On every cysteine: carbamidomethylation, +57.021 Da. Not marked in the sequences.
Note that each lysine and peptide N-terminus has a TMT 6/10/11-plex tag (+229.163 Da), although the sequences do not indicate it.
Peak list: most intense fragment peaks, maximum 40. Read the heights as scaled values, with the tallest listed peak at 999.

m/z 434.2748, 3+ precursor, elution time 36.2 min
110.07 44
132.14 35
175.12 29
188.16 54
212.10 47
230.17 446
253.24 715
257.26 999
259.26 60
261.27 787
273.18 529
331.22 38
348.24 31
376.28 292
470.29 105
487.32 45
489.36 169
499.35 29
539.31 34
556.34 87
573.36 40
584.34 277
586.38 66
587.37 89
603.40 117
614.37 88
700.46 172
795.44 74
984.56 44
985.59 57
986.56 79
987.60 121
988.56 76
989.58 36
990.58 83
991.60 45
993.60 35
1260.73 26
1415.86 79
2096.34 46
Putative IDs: {"TRNPNLK": "99%"}
Mods: only the fixed ones
Chemical formula: C51[13C]8H103N15[15N]2O15
Precursor error: -0.2 ppm
Matched intensity: 29%
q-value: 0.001
Protein match: Chitinase (MGAL_10B011219, A0A8B6E560)
Residues: 348-354
Taxon: Mytilus galloprovincialis
Measured neutral mass: 1299.803 Da
Peak annotations: 376.28: y_1; 489.36: y_2; 603.40: y_3; 700.46: y_4; 331.22: b_1; 487.32: b_2; 586.38: y_3-NH3; 470.29: b_2-NH3; 584.34: b_3-NH3; 795.44: b_5-NH3; 230.17: cleaved tag

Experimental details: The origin of the sample is Mytilus galloprovincialis. Experimental condition: run type: fraction series; material: gills; mixed conditions: control, solvent control (acetone) and TDCPP 10 µg/L at 7 and 28 days; extract: high pH reversed-phase peptide fraction; fraction: fraction 7. Proteolytic enzyme: trypsin. Instrument = LTQ Orbitrap Elite.